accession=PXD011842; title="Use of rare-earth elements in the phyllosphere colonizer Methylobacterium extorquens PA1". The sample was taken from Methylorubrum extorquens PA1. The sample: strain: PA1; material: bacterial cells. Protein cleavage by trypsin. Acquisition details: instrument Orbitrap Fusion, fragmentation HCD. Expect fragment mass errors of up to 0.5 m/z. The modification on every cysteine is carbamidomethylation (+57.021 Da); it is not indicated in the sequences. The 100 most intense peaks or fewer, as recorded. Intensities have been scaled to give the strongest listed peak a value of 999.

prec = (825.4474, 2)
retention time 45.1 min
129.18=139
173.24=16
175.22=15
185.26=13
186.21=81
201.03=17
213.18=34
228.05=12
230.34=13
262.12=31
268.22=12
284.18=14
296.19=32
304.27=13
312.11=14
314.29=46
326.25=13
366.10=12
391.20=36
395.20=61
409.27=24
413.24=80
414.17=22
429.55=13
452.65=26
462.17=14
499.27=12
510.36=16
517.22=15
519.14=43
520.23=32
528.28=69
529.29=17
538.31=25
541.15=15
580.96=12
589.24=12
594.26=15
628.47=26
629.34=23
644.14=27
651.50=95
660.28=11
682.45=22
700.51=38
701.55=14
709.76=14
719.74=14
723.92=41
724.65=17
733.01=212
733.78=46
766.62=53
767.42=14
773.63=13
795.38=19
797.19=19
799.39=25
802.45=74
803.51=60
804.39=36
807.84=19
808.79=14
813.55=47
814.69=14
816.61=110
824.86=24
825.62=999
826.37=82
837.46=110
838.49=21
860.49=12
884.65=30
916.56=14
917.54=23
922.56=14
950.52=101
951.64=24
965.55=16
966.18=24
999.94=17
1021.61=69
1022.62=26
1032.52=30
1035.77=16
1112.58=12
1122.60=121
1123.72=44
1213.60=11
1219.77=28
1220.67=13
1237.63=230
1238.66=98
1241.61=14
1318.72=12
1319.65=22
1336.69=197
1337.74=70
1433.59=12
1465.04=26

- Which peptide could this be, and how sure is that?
  #1 GKKVDTALADLEFSR	0.99

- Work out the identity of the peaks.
  175.22 y1, 186.21 b2, 262.12 y2, 296.19 b3-H2O, 314.29 b3, 391.20 y3-H2O, 395.20 b4-H2O, 409.27 y3, 413.24 b4, 414.17 b4 13C, 510.36 b5-H2O, 528.28 b5, 529.29 b5 13C, 538.31 y4, 651.50 y5, 682.45 b7-H2O, 700.51 b7, 701.55 b7 13C, 723.92 y13-H2O²⁺, 733.01 y13²⁺, 797.19 y14²⁺, 813.55 b8, 814.69 b8 13C, 816.61 precursor-H2O²⁺, 837.46 y7, 838.49 y7 13C, 884.65 b9, 950.52 y8, 951.64 y8 13C, 1021.61 y9, 1022.62 y9 13C, 1112.58 b11, 1122.60 y10, 1123.72 y10 13C, 1237.63 y11, 1238.66 y11 13C, 1241.61 b12, 1318.72 y12-H2O, 1319.65 y12-NH3, 1336.69 y12, 1337.74 y12 13C

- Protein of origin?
  Large ribosomal subunit protein uL22 (rplV, A9W4Q6), residues 38 to 52.

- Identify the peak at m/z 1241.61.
  The ion at m/z 1241.61 is b12, corresponding to the first 12 residues (GKKVDTALADLE), charge 1+.